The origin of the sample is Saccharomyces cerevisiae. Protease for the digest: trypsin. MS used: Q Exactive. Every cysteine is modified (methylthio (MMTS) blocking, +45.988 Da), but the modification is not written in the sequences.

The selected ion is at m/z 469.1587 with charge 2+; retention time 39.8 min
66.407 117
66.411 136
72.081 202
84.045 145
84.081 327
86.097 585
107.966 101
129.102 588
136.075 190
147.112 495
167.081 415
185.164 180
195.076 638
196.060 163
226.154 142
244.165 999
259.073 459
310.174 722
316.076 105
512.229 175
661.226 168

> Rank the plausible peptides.
EM(ox)CSDYK (almost certain)

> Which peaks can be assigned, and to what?
| m/z | ion |
|---|---|
| 147.11 | y1 |
| 310.17 | y2 |
| 512.23 | y4 |
| 661.23 | y5 |
| 129.10 | y1-H2O |
| 259.07 | b2-H2O |
| 84.05 | Imm-E-H2O |
| 84.08 | Imm-K-NH3 |
| 136.08 | Imm-Y |